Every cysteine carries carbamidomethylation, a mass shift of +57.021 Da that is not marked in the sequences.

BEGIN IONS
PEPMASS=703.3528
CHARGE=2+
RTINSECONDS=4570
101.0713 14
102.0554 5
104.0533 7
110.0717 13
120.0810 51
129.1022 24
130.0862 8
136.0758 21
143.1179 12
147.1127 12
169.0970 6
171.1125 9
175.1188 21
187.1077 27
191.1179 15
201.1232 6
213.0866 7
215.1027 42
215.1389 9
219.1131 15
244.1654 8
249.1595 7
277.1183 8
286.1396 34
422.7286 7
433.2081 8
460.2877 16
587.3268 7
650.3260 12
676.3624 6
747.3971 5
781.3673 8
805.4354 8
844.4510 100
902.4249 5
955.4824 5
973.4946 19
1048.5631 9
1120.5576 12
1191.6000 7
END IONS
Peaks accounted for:
102.0554,imm. E
120.0810,imm. F
143.1179,internal-VA-28
169.0970,internal-PA
171.1125,internal-VA
175.1188,y1
187.1077,a2
191.1179,internal-AF-28
215.1027,b2
219.1131,internal-AF
277.1183,internal-FE
286.1396,b3
422.7286,y8^2
433.2081,b4
460.2877,y4
676.3624,y6
747.3971,y7
844.4510,y8
955.4824,y9-18
973.4946,y9
1120.5576,y10
1191.6000,y11
Sequences that fit:
- DVAFEPATDTAIR	99%
Mods: none; Chemical formula: C61H96N16O22; Monoisotopic mass: 1404.6885 Da; Error: +1.8 ppm; Explained intensity: 70%; Backbone bonds with an ion: 8 of 12

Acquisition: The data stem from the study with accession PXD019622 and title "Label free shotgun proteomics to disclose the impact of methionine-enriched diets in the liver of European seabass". Sampled organism(s): Dicentrarchus labrax. Conditions of this sample: material: liver; time: 85 days of feeding. Protein cleavage by trypsin. Which instrument? Q Exactive.